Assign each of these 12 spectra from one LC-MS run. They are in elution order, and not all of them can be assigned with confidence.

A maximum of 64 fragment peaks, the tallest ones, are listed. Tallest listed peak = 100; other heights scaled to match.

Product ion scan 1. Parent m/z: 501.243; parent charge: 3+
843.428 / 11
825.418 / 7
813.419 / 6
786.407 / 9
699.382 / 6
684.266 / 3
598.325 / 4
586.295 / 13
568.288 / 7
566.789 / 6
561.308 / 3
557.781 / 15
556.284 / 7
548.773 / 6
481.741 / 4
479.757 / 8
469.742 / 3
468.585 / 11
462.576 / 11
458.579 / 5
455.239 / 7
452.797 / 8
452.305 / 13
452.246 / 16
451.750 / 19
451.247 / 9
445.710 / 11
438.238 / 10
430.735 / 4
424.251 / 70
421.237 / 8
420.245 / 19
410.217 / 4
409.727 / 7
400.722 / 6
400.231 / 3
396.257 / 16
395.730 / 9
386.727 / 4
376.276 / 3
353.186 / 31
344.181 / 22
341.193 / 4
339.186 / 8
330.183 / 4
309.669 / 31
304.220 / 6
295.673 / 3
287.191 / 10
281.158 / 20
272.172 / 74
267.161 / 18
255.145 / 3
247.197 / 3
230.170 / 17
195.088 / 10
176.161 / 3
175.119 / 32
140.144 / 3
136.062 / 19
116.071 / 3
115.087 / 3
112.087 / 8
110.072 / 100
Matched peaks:
175.119	y1
272.172	y2
684.266	y6
287.191	b1
424.251	b2
561.308	b3
281.158	b3 2+
309.669	b4 2+
353.186	b5 2+
409.727	b6 2+
438.238	b7 2+
255.145	y2-NH3
341.193	y3-H3PO4
586.295	y6-H3PO4
699.382	y7-H3PO4
786.407	y8-H3PO4
843.428	y9-H3PO4
344.181	b5-H2O 2+
400.722	b6-H2O 2+
479.757	b8-H2O 2+
566.789	b10-H3PO4 2+
396.257	a2
468.585	parent-H3PO4 3+
195.088	int. HG
110.072	imm(H)
112.087	imm(R-NH3)
230.170	intact tag
Sequence: (+229.16)-GHHGSLGTSS(+79.97)PR [0.90]; else (+229.16)-GHHGSLGT(+79.97)SSPR [0.05]
Positional isomers that this scan does not fully resolve.
Monoisotopic mass: 1500.7037 Da | Matched intensity: 65% | Source protein: BUD13 homolog (Bud13, Q8R149) | Residues whose order the peaks leave open: T8-S10

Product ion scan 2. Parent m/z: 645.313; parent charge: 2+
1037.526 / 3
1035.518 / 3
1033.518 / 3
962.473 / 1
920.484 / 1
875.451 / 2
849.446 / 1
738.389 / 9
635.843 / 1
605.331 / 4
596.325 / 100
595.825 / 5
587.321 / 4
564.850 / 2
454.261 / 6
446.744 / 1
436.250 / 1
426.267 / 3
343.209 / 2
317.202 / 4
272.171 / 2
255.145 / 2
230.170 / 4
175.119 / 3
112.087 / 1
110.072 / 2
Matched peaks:
175.119	y1
272.171	y2
343.209	y3
317.202	b1
454.261	b2
255.145	y2-NH3
738.389	y8-H3PO4
875.451	y9-H3PO4
436.250	b2-H2O
849.446	b7-H3PO4
920.484	b8-H3PO4
426.267	a2
596.325	parent-H3PO4 2+
110.072	imm(H)
112.087	imm(R-NH3)
230.170	intact tag
Sequence: (+229.16)-SHPAS(+79.97)ASAPR [0.55]; else (+229.16)-SHPASAS(+79.97)APR [0.45]
Positional isomers that this scan does not fully resolve.
Source protein: Membrane progesterone receptor epsilon (Paqr9, Q6TCG2)

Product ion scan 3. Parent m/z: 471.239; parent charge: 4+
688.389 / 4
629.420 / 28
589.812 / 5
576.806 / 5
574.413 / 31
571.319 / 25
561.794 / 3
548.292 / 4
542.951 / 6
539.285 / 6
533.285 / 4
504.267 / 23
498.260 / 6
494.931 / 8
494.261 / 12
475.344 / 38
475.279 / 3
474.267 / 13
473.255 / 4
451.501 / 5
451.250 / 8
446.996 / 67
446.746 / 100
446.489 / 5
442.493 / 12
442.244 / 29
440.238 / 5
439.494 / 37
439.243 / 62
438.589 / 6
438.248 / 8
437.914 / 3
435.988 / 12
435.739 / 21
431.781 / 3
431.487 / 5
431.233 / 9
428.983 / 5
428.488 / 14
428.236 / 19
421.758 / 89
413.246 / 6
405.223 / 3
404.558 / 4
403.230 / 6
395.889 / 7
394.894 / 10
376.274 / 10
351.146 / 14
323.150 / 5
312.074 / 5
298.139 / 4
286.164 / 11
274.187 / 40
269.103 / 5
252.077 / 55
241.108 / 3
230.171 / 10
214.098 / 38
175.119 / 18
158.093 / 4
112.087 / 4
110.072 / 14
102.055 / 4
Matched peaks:
175.119	y1
274.187	y2
403.230	y3
474.267	y4
571.319	y5
286.164	y5 2+
435.739	y8 2+
394.894	y10 3+
437.914	y11 3+
158.093	y1-NH3
473.255	b3-H3PO4
446.746	parent-H3PO4 4+
298.139	int. PAE
102.055	imm(E)
112.087	imm(R-NH3)
230.171	intact tag
446.996	parent-H3PO4 4+ 13C
Sequence: (+229.16)-S(+79.97)SSERRPTTPAEVR [0.50]; else (+229.16)-SS(+79.97)SERRPTTPAEVR [0.30]; else (+229.16)-SSS(+79.97)ERRPTTPAEVR [0.15]
Positional isomers that this scan does not fully resolve.
Source protein: SH2 domain-containing adapter protein B (Shb, Q6PD21)

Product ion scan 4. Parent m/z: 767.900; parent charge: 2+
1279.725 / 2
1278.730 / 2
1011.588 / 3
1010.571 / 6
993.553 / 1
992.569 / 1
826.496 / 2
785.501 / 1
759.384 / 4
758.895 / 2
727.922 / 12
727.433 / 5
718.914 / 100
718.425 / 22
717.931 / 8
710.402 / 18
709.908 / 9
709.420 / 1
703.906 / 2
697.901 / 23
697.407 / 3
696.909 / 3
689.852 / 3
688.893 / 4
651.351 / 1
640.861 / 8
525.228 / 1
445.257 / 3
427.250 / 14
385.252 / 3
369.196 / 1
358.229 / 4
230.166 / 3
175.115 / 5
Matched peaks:
385.252	y3
826.496	y7
1010.571	y9
358.229	b1
525.228	b2
992.569	y9-H2O
993.553	y9-NH3
427.250	b2-H3PO4
718.914	parent-H3PO4 2+
758.895	parent-H2O 2+
759.384	parent-NH3 2+
Sequence: (+229.16)-QS(+79.97)PSPSTRPIR [0.90]
Monoisotopic mass: 1533.7867 Da | Matched intensity: 49% | Source protein: Serine/arginine repetitive matrix protein 1 (Srrm1, Q52KI8) | Residues whose order the peaks leave open: P3-S4, P5-R8, P9-R11

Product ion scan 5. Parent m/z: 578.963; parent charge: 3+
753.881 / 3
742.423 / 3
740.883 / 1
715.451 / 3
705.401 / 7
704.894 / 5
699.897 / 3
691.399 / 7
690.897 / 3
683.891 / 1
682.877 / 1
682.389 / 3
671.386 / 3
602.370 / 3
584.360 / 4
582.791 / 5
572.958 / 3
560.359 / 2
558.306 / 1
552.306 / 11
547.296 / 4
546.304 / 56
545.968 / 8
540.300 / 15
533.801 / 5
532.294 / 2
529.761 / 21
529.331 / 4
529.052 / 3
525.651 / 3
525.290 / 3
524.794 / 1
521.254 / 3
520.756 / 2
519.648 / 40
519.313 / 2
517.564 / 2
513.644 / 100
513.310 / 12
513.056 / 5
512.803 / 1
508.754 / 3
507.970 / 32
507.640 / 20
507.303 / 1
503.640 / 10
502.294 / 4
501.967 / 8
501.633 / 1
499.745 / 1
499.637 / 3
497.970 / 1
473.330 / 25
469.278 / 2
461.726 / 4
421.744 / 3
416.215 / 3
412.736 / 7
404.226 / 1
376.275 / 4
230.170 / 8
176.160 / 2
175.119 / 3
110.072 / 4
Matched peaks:
376.275	y1
473.330	y2
602.370	y3
715.451	y4
584.360	y3-H2O
461.726	b6-H3PO4 2+
582.791	b8-H3PO4 2+
546.304	parent-H3PO4 3+
572.958	parent-H2O 3+
230.170	intact tag
Sequence: (+229.16)-RGSRS(+79.97)S(+79.97)IEPK(+229.16) [0.35]; else (+229.16)-RGS(+79.97)RSS(+79.97)IEPK(+229.16) [0.30]; else (+229.16)-RGS(+79.97)RS(+79.97)SIEPK(+229.16) [0.25]
Positional isomers that this scan does not fully resolve.
Source protein: Serine/arginine repetitive matrix protein 2 (Srrm2, Q8BTI8)

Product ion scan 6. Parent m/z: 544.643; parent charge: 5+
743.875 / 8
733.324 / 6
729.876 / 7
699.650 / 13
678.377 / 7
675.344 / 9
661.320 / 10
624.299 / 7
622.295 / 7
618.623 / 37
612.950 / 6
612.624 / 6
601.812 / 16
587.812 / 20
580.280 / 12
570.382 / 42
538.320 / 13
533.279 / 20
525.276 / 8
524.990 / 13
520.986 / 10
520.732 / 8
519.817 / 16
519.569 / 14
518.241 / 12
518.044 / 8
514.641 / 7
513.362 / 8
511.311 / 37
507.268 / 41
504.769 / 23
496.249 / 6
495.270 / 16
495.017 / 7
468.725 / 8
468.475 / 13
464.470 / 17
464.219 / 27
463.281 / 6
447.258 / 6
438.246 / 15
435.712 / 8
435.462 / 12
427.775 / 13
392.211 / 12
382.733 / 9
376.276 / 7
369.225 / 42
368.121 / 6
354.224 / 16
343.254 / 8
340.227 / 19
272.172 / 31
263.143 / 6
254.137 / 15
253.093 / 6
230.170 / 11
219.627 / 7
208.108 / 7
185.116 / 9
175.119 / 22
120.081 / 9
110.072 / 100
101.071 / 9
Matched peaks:
175.119	y1
272.172	y2
369.225	y3
185.116	y3 2+
343.254	b1
513.362	b3
570.382	b4
354.224	b5 2+
382.733	b6 2+
447.258	b7 2+
504.769	b8 2+
533.279	b9 2+
601.812	b10 2+
675.344	b11 2+
743.875	b12 2+
496.249	b12 3+
580.280	b14 3+
618.623	b15 3+
699.650	b17 3+
438.246	y4-H3PO4
219.627	y4-H3PO4 2+
525.276	y5-H3PO4
263.143	y5-H3PO4 2+
253.093	int. HD
368.121	int. HDD
101.071	imm(Q)
110.072	imm(H)
120.081	imm(F)
230.170	intact tag
Sequence: (+229.16)-LLGGHGEDGHFHHDDQDSS(+79.97)PPR [0.98]
Monoisotopic mass: 2718.1775 Da | Matched intensity: 54% | Source protein: BUD13 homolog (Bud13, Q8R149) | Residues whose order the peaks leave open: L2-G3, H13-D14, Q16-D17, S18-S19

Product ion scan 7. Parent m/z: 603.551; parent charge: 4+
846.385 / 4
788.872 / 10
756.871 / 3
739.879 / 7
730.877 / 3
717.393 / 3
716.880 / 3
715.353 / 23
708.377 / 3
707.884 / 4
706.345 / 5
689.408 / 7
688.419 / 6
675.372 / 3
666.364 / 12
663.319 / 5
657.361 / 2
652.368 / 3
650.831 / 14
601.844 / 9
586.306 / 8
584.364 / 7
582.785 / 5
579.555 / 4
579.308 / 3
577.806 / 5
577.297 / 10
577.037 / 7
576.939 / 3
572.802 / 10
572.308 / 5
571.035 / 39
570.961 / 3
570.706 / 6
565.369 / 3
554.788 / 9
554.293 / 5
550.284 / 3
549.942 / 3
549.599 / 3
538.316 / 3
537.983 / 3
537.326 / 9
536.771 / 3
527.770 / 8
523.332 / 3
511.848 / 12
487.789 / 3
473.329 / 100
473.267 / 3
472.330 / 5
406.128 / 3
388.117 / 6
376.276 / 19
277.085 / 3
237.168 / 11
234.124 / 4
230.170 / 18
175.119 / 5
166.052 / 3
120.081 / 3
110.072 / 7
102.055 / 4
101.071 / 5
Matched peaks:
376.276	y1
473.329	y2
237.168	y2 2+
688.419	y4
536.771	b6 2+
586.306	b7 2+
650.831	b8 2+
715.353	b9 2+
788.872	b10 2+
584.364	y3-NH3
487.789	b6-H3PO4 2+
527.770	b6-H2O 2+
537.326	b7-H3PO4 2+
601.844	b8-H3PO4 2+
666.364	b9-H3PO4 2+
706.345	b9-H2O 2+
739.879	b10-H3PO4 2+
277.085	int. EM(+15.99)
388.117	int. EEM(+15.99)-H2O
406.128	int. EEM(+15.99)
101.071	imm(Q)
102.055	imm(E)
230.170	intact tag
Sequence: (+229.16)-SSSK(+229.16)GS(+79.97)VEEM(+15.99)M(+15.99)SQPK(+229.16) [0.30]; else (+229.16)-S(+79.97)SSK(+229.16)GSVEEM(+15.99)M(+15.99)SQPK(+229.16) [0.25]; else (+229.16)-SS(+79.97)SK(+229.16)GSVEEM(+15.99)M(+15.99)SQPK(+229.16) [0.20]; else (+229.16)-SSS(+79.97)K(+229.16)GSVEEM(+15.99)M(+15.99)SQPK(+229.16) [0.15]
Positional isomers that this scan does not fully resolve.
Source protein: Testis-expressed protein 2 (Tex2, Q6ZPJ0)

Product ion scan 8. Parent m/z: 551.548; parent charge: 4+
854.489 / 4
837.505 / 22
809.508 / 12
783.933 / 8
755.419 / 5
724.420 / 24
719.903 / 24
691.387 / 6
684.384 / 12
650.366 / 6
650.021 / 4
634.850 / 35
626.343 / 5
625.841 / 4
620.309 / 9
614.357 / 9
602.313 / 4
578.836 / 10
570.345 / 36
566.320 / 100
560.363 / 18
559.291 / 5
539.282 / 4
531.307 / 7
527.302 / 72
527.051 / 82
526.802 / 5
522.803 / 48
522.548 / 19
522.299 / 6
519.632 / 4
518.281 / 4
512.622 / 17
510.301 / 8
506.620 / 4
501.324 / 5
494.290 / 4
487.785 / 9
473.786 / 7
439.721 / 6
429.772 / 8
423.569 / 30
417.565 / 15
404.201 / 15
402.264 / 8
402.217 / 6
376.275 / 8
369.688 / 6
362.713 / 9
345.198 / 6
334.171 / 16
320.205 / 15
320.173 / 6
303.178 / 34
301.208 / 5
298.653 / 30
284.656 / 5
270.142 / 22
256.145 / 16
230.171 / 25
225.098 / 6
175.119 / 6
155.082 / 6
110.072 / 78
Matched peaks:
376.275	y1
560.363	y3
429.772	y6 2+
494.290	y7 2+
522.803	y8 2+
566.320	y9 2+
634.850	y10 2+
423.569	y10 3+
691.387	y11 2+
719.903	y12 2+
512.622	y13 3+
301.208	b1
501.324	b3
625.841	y10-H2O 2+
626.343	y10-NH3 2+
570.345	b4-H3PO4
724.420	b6-H3PO4
837.505	b7-H3PO4
487.785	b8-H3PO4 2+
527.051	parent-H3PO4 4+
155.082	int. PG
225.098	int. HS
110.072	imm(H)
230.171	intact tag
527.302	parent-H3PO4 4+ 13C
Sequence: (+229.16)-ATVS(+79.97)PGLHSGEAARPSK(+229.16) [0.99]
Monoisotopic mass: 2202.1564 Da | Matched intensity: 64% | Residues whose order the peaks leave open: T2-V3, A12-R14, P15-S16

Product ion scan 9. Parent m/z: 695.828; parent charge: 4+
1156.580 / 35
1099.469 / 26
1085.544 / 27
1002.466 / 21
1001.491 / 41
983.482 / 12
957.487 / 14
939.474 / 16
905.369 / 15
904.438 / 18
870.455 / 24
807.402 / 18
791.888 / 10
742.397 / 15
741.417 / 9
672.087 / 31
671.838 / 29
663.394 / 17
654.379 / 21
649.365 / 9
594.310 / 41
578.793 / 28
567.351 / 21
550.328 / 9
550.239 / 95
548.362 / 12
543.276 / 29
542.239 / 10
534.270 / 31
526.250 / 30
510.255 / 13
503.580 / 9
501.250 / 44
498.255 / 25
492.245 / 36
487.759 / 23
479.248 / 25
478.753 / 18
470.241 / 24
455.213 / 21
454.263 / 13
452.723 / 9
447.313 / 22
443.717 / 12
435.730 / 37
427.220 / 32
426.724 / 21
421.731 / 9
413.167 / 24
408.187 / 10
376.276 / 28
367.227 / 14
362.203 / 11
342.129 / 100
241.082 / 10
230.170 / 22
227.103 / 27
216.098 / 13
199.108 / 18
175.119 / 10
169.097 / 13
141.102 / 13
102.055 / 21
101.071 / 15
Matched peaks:
175.119	y1
594.310	y5
905.369	y8
1099.469	y10
550.239	y10 2+
542.239	y15 3+
367.227	b1
454.263	b2
567.351	b3
654.379	b4
741.417	b5
870.455	b6
435.730	b6 2+
957.487	b7
479.248	b7 2+
1085.544	b8
543.276	b8 2+
1156.580	b9
578.793	b9 2+
904.438	y9-H3PO4
452.723	y9-H3PO4 2+
1001.491	y10-H3PO4
501.250	y10-H3PO4 2+
362.203	b5-H2O 2+
426.724	b6-H2O 2+
939.474	b7-H2O
470.241	b7-H2O 2+
534.270	b8-H2O 2+
141.102	int. AP-CO
169.097	int. AP
199.108	int. PE-CO
216.098	int. SQ
227.103	int. PE
342.129	int. PED
413.167	int. APED
455.213	int. PEDI
526.250	int. PEDIA
101.071	imm(Q)
102.055	imm(E)
230.170	intact tag
Sequence: (+229.16)-HSLSSESQAPEDIAPPGSS(+79.97)PHANR [0.85]; else (+229.16)-HSLSSESQAPEDIAPPGS(+79.97)SPHANR [0.10]
Positional isomers that this scan does not fully resolve.
Monoisotopic mass: 2779.2766 Da | Matched intensity: 70% | Source protein: Epidermal growth factor receptor kinase substrate 8-like protein 2 (Eps8l2, Q99K30) | Residues whose order the peaks leave open: P10-A14, G17-S19, P20-N23

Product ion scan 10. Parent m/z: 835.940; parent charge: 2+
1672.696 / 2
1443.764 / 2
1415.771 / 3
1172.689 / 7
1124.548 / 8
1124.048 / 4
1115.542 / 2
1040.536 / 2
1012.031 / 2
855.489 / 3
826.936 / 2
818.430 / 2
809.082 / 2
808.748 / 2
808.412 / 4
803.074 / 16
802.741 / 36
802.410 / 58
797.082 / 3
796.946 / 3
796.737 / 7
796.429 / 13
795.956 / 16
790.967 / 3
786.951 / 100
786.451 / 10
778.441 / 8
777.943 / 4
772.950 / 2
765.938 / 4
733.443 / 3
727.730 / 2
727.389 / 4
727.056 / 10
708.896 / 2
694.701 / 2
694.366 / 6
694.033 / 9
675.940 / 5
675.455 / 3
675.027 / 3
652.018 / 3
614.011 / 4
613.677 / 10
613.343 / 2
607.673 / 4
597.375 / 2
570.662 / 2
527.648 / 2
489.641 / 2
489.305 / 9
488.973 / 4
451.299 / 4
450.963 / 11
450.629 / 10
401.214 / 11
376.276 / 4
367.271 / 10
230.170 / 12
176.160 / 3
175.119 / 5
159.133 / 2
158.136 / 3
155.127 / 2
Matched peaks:
175.119	y1
401.214	y3
1172.689	b7-H3PO4
786.951	parent-H3PO4 2+
826.936	parent-H2O 2+
230.170	intact tag
Sequence: (+229.16)-S(+79.97)C(+57.02)LVK(+229.16)GSPER [0.35]; else (+229.16)-SC(+57.02)LVK(+229.16)GS(+79.97)PER [0.25]
Positional isomers that this scan does not fully resolve.

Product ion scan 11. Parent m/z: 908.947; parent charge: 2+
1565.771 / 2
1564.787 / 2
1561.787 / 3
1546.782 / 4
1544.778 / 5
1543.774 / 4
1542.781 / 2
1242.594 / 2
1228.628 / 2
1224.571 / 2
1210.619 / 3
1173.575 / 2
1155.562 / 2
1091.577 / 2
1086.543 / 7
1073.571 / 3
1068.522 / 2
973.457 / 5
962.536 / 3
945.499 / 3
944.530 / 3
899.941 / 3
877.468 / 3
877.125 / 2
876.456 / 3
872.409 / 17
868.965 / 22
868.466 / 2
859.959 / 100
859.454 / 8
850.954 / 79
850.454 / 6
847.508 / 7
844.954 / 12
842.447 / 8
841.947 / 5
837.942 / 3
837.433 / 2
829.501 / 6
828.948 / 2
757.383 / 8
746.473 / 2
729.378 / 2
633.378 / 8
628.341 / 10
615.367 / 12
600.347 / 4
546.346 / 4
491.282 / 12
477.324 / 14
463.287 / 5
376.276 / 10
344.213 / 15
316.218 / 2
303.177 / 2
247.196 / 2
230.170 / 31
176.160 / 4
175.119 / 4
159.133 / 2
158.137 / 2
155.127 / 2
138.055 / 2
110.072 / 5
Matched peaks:
376.276	y1
477.324	y2
344.213	b1
491.282	b2
628.341	b3
757.383	b4
872.409	b5
973.457	b6
1086.543	b7
1173.575	b8
546.346	y3-H3PO4
633.378	y4-H3PO4
847.508	y6-H3PO4
962.536	y7-H3PO4
1091.577	y8-H3PO4
1228.628	y9-H3PO4
1068.522	b7-H2O
1155.562	b8-H2O
1242.594	b9-H3PO4
316.218	a1
463.287	a2
600.347	a3
859.959	parent-H3PO4 2+
899.941	parent-H2O 2+
110.072	imm(H)
230.170	intact tag
Sequence: (+229.16)-NFHEDTLSS(+79.97)TK(+229.16) [0.98]
Monoisotopic mass: 1815.8810 Da | Matched intensity: 55% | Source protein: Alpha-1B adrenergic receptor (Adra1b, P97717) | Residues whose order the peaks leave open: none

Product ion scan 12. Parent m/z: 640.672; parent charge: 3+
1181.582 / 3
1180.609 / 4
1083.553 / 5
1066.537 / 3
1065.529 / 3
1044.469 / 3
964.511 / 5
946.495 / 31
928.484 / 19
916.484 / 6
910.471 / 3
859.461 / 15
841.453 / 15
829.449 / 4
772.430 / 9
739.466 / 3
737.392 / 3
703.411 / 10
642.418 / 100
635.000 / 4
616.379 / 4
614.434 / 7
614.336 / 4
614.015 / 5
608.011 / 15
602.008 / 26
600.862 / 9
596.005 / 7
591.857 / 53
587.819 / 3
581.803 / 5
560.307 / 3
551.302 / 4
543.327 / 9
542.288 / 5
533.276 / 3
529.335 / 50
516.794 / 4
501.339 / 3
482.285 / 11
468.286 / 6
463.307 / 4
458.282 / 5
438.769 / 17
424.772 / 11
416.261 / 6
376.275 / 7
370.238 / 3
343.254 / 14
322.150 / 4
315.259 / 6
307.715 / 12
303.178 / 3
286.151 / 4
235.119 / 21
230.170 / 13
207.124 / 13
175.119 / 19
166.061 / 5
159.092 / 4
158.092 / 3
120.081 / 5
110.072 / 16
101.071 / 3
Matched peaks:
175.119	y1
303.178	y2
416.261	y3
616.379	y5
703.411	y6
1044.469	y9
343.254	b1
529.335	b2
642.418	b3
739.466	b4
438.769	b5 2+
482.285	b6 2+
158.092	y1-NH3
286.151	y2-NH3
772.430	y7-H3PO4
859.461	y8-H3PO4
946.495	y9-H3PO4
1083.553	y10-H3PO4
1180.609	y11-H3PO4
516.794	b7-H2O 2+
560.307	b8-H3PO4 2+
315.259	a1
501.339	a2
608.011	parent-H3PO4 3+
635.000	parent-NH3 3+
207.124	int. PH-CO
235.119	int. PH
322.150	int. PHS
101.071	imm(Q)
110.072	imm(H)
159.092	imm(W)
230.170	intact tag
Sequence: (+229.16)-IWIPHSSS(+79.97)SSLLQR [0.55]; else (+229.16)-IWIPHSS(+79.97)SSSLLQR [0.45]
Positional isomers that this scan does not fully resolve.
Source protein: 6-phosphofructo-2-kinase/fructose-2,6-bisphosphatase 1 (Pfkfb1, P70266)

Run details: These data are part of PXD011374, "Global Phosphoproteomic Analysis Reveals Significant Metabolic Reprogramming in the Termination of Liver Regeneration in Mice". The sample comes from Mus musculus. Sample conditions: material: liver; extract: phosphopeptides (IMAC enrichment). Digest: trypsin. Setup: Q Exactive Plus, HCD.